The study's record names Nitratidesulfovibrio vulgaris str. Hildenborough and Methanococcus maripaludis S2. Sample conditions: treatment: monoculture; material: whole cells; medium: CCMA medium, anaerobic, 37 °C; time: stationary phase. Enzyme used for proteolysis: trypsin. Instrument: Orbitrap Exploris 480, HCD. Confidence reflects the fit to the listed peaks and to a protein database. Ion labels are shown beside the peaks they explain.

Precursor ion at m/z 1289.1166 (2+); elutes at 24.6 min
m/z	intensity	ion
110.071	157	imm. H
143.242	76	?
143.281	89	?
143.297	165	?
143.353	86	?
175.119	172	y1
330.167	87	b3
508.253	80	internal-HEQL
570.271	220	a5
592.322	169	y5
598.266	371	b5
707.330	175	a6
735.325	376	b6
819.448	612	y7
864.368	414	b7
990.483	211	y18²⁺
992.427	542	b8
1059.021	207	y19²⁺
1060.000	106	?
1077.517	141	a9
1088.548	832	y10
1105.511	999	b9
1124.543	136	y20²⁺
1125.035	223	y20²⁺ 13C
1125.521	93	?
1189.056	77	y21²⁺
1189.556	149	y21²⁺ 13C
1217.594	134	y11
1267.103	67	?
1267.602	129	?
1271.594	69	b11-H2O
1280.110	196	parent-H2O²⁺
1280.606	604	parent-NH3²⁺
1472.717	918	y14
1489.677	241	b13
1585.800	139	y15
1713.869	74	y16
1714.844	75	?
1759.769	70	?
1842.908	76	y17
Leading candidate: TVEMHHEQLPSAEPGDNIGFNVR - firm, 99%
Elemental formula: C110H169N33O37S | Explained intensity: 90% | Bond coverage: 13 of 22 | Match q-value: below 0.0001 | From protein: Elongation factor 1-alpha (tuf, Q6LXI1) | Taxon: Methanococcus maripaludis | Observed mass: 2576.219 Da